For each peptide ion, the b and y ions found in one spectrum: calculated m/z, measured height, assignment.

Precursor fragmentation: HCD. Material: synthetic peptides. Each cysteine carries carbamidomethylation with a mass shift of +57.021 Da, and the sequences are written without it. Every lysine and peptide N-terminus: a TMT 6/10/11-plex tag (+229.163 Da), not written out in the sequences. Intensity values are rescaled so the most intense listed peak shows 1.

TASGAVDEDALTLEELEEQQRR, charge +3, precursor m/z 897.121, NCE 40
• 175.119, 0.40 [y1]
• 294.172, 0.07 [y4(2+)]
• 331.218, 0.24 [b1]
• 358.694, 0.09 [y5(2+)]
• 402.255, 0.17 [b2]
• 423.215, 0.02 [y6(2+)]
• 459.279, 0.02 [y3]
• 479.757, 0.09 [y7(2+)]
• 489.287, 0.16 [b3]
• 544.278, 0.07 [y8(2+)]
• 546.308, 0.36 [b4]
• 587.337, 0.06 [y4]
• 608.799, 0.02 [y9(2+)]
• 617.346, 1.00 [b5]
• 665.341, 0.04 [y10(2+)]
• 715.865, 0.04 [y11(2+)]
• 716.414, 0.56 [b6]
• 772.407, 0.02 [y12(2+)]
• 807.926, 0.22 [y13(2+)]
• 831.441, 0.52 [b7]
• 845.422, 0.03 [y6]
• 865.439, 0.03 [y14(2+)]
• 929.961, 0.10 [y15(2+)]
• 958.506, 0.04 [y7]
• 960.484, 0.10 [b8]
• 987.474, 0.01 [y16(2+)]
• 1075.510, 0.53 [b9]
• 1087.549, 0.04 [y8]
• 1101.038, 0.01 [y19(2+)]
• 1144.554, 0.02 [y20(2+)]
• 1146.548, 0.26 [b10]
• 1180.072, 0.01 [y21(2+)]
• 1216.592, 0.04 [y9]
• 1258.122, 0.01 [b21(2+)]
• 1259.632, 0.05 [b11]
• 1329.676, 0.03 [y10]
• 1360.679, 0.01 [b12]
• 1430.723, 0.03 [y11]
• 1614.845, 0.01 [y13]

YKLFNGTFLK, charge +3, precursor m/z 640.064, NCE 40
• 375.749, 0.45 [b2(2+)]
• 376.276, 1.00 [y1]
• 393.234, 0.26 [b1]
• 432.291, 0.43 [b3(2+)]
• 489.360, 0.53 [y2]
• 505.826, 0.30 [b4(2+)]
• 562.847, 0.38 [b5(2+)]
• 591.358, 0.35 [b6(2+)]
• 636.428, 0.44 [y3]
• 641.882, 0.49 [b7(2+)]
• 715.416, 0.22 [b8(2+)]
• 737.476, 0.19 [y4]
• 750.491, 0.16 [b2]
• 763.479, 0.14 [y9(2+)]
• 771.958, 0.08 [b9(2+)]
• 794.497, 0.39 [y5]
• 863.576, 0.11 [b3]
• 908.540, 0.33 [y6]
• 1010.644, 0.07 [b4]
• 1055.609, 0.26 [y7]
• 1124.687, 0.18 [b5]
• 1168.693, 0.16 [y8]
• 1181.708, 0.07 [b6]
• 1282.756, 0.07 [b7]
• 1429.824, 0.05 [b8]

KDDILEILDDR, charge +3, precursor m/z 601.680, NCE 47
• 175.119, 0.68 [y1]
• 290.146, 0.75 [y2]
• 294.218, 0.03 [b1(2+)]
• 351.731, 0.18 [b2(2+)]
• 405.173, 0.03 [y3]
• 409.245, 1.00 [b3(2+)]
• 465.787, 0.13 [b4(2+)]
• 518.257, 0.03 [y4]
• 522.329, 0.11 [b5(2+)]
• 586.850, 0.10 [b6(2+)]
• 631.341, 0.04 [y5]
• 702.455, 0.01 [b2]
• 760.384, 0.02 [y6]
• 817.482, 0.06 [b3]
• 873.468, 0.02 [y7]
• 930.566, 0.01 [b4]
• 986.552, 0.03 [y8]
• 1101.579, 0.02 [y9]